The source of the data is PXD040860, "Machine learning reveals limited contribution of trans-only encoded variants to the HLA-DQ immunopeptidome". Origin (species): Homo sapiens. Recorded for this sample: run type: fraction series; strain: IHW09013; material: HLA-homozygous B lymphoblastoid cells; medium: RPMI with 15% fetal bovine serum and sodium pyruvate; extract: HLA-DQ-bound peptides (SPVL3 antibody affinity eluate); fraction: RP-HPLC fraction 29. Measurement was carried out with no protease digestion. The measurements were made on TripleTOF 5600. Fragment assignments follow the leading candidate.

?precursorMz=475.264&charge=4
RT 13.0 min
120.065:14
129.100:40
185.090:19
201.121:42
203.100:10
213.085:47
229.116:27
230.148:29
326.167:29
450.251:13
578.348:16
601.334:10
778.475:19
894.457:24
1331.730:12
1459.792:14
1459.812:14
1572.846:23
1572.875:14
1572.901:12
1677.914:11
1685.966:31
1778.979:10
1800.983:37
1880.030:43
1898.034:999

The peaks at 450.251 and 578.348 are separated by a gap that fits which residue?
The two peaks differ by 128.097; this matches lysine (K), residue mass 128.095.

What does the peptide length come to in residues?
17 residues in total.

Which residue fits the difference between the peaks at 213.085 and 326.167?
Here the gap is 113.082, a match for leucine or isoleucine (L/I) with its residue mass of 113.084.

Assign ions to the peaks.
120.065 (y1) | 185.090 (a2) | 203.100 (y2-H2O) | 213.085 (b2) | 326.167 (b3) | 450.251 (y4) | 578.348 (y5) | 778.475 (y7) | 894.457 (b8) | 1331.730 (y12) | 1459.792 (y13) | 1572.875 (y14) | 1677.914 (b15) | 1685.966 (y15) | 1778.979 (b16) | 1800.983 (y16) | 1898.034 (precursor)

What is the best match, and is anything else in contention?
1. PDLLQGRNPESLKTKTT, 0.99

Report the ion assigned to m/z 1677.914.
The signal at m/z 1677.914 corresponds to b15, namely the first 15 residues (PDLLQGRNPESLKTK), charge 1+.